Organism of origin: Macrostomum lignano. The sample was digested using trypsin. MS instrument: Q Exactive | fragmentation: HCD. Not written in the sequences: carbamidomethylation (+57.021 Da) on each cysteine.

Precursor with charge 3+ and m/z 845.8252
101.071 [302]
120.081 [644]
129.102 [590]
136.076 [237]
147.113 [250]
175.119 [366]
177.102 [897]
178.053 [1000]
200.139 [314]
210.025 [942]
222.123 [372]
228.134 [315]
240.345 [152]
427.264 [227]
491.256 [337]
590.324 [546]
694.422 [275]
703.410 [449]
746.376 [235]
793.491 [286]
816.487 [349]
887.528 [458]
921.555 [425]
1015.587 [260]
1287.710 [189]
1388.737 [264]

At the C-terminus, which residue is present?
Residue: arginine (R).

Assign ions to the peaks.
175.119 (y1+), 491.256 (y4+), 590.324 (y5+), 703.410 (y6+), 816.487 (y7+), 887.528 (y8+), 1015.587 (y9+), 1287.710 (y12+), 1388.737 (y13+), 200.139 (b2+), 427.264 (b5+), 694.422 (b8+), 793.491 (b9+), 921.555 (b10+), 120.081 (b3-H2O++), 228.134 (int. VQ), 101.071 (imm Q)

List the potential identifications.
KAGGIGPLVQLLTGTNQALLVNTTR
Estimated confidence: firm

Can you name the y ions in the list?
y1, y4, y5, y6, y7, y8, y9, y12 and y13.

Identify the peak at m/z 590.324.
m/z 590.324 = y5+; the last 5 residues (VNTTR), charge 1+.

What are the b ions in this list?
b2, b5, b8, b9 and b10.

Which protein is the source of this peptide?
U-box domain-containing protein (BOX15_Mlig020657g3, A0A267FV62), residues 771 to 795; number of other genes with the same peptide: 4.